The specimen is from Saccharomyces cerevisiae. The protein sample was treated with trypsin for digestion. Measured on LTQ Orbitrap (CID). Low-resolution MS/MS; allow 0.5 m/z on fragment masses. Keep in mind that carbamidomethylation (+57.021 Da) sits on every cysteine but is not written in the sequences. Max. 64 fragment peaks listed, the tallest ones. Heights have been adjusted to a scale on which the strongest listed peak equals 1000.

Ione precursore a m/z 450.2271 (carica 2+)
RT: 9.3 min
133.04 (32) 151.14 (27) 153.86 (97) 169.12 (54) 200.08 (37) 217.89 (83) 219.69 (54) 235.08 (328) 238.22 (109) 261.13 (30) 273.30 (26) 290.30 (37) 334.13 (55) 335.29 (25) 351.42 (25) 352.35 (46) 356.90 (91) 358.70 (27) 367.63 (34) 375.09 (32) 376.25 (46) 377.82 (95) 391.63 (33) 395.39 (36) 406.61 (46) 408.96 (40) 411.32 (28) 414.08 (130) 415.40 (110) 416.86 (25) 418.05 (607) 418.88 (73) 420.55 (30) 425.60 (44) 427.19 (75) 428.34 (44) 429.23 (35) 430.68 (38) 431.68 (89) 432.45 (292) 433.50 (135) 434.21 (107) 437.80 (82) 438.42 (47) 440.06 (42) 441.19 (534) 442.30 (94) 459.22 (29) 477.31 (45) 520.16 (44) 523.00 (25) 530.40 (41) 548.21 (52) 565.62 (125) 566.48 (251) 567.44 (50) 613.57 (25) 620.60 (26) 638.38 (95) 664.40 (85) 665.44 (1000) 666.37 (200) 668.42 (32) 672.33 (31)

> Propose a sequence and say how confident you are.
SM[Oxidation]VDVNSK[Label:2H(4)], 99%

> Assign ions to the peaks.
y1+ = 151.14, b2+ = 235.08, y2+ = 238.22, b3+ = 334.13, y3+ = 352.35, precursor-H2O++ = 441.19, y5+ = 566.48, y5+ isotope = 567.44, y6+ = 665.44, y6+ isotope = 666.37

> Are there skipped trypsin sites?
Missed cleavages: none.

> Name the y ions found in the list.
y1, y2, y3, y5 and y6.

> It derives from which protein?
EH domain-containing and endocytosis protein 1 (EDE1, P34216), residues 744 to 751.